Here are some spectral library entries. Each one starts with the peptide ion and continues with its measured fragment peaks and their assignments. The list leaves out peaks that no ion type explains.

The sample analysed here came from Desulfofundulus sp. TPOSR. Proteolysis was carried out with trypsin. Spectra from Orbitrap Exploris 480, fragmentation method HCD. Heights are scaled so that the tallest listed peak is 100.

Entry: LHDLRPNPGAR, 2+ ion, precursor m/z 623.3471
110.072	4	immonium H
175.120	18	y(1)
251.152	14	b(2)
366.178	5	b(3)
400.235	6	y(4)
440.761	100	y(8)++
498.273	11	y(9)++
558.295	13	y(10)-NH3++
566.799	4	y(10)++
611.326	19	y(6)
614.341	6	parent-H2O++
614.836	27	parent-NH3++
618.341	3	b(5)-NH3
635.367	5	b(5)
750.410	3	y(7)-NH3
846.465	4	b(7)
863.490	4	y(8)-NH3
978.516	18	y(9)-NH3
1071.576	8	b(10)
How sure: high, 99%

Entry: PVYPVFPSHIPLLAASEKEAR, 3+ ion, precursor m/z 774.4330
110.072	13	immonium H
120.081	12	immonium F
136.076	11	immonium Y
169.134	49	a(2)
175.120	8	y(1)
197.129	79	b(2)
246.157	7	y(2)
344.198	6	int. PVF
360.193	32	b(3)
435.236	12	int. PSHI
512.768	16	b(9)++
592.838	26	y(11)++
654.701	11	y(18)+++
665.345	9	int. PVFPSH
703.387	9	b(6)
719.371	11	y(6)
790.411	14	y(7)
809.954	30	y(15)++
861.448	17	y(8)
883.487	16	y(16)++
974.528	11	y(9)
981.548	54	y(18)++
1024.534	10	b(9)
1063.082	24	y(19)++
1184.667	100	y(11)
1297.756	7	y(12)
1618.884	7	y(15)
How sure: high, 99%

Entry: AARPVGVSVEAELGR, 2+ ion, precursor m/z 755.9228
115.087	15	a(2)
158.093	10	y(1)-NH3
175.119	34	y(1)
299.184	82	b(3)
328.203	9	y(3)-NH3
345.226	34	y(3)
545.305	34	y(5)
606.836	20	y(12)++
676.367	13	y(13)-NH3++
684.892	9	y(13)++
746.921	17	parent-H2O++
747.413	27	parent-NH3++
773.416	10	y(7)
860.456	23	y(8)
966.540	27	b(10)
1016.536	24	y(10)
1166.623	37	b(12)
1212.663	100	y(12)
1336.722	13	b(14)
How sure: high, 99%

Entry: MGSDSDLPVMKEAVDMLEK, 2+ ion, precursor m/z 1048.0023
129.103	11	y(1)-H2O
147.114	14	y(1)
258.145	7	y(2)-H2O
276.157	18	y(2)
389.243	15	y(3)
391.130	12	b(4)
478.164	6	b(5)
520.282	21	y(4)
575.179	7	b(6)-H2O
593.185	29	b(6)
635.307	13	y(5)
688.265	13	b(7)-H2O
695.359	14	y(12)++
706.272	19	b(7)
751.905	16	y(13)++
788.355	10	b(15)++
805.412	10	y(7)
852.937	17	y(15)++
902.390	6	b(9)
910.458	6	y(16)++
934.467	13	y(8)
953.959	7	y(17)++
982.478	9	y(18)++
1038.986	18	parent-H2O++
1062.558	24	y(9)
1193.605	20	y(10)
1389.720	100	y(12)
1460.692	7	b(14)
1502.795	11	y(13)
1575.729	9	b(15)
How sure: high, 99%

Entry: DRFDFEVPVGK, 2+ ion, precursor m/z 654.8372
129.103	12	y(1)-H2O
130.087	5	y(1)-NH3
147.114	12	y(1)
169.135	10	int. VP-CO
186.125	11	y(2)-H2O
187.108	2	y(2)-NH3
197.129	6	int. VP
204.135	65	y(2)
254.151	7	int. PVG
255.111	3	b(2)-NH3
303.204	5	y(3)
382.248	6	y(4)-H2O
400.258	71	y(4)
405.676	3	b(6)++
455.213	5	b(7)++
499.327	9	y(5)
503.738	3	b(8)++
534.235	15	b(4)
597.322	16	y(10)++
645.833	5	parent-H2O++
646.327	5	parent-NH3++
681.299	4	b(5)
775.439	4	y(7)
782.352	4	a(6)
793.324	2	b(6)-NH3
810.347	69	b(6)
881.420	21	a(7)
892.392	3	b(7)-NH3
909.415	100	b(7)
1006.471	3	b(8)
1077.542	23	a(9)
1105.536	31	b(9)
1134.559	2	a(10)
1162.562	12	b(10)
How sure: high, 99%

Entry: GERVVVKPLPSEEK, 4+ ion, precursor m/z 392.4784
129.103	100	y(1)-H2O
147.113	20	y(1)
258.146	21	y(2)-H2O
276.158	15	y(2)
339.241	15	int. KPL
343.175	20	b(3)
387.190	12	y(3)-H2O
433.268	21	b(8)++
442.242	25	b(4)
489.811	53	b(9)++
492.231	47	y(4)
541.312	17	b(5)
571.277	20	y(5)-H2O
589.285	26	y(5)
640.382	31	b(6)
768.477	31	b(7)
781.410	13	y(7)-H2O
799.426	17	y(7)
How sure: high, 99%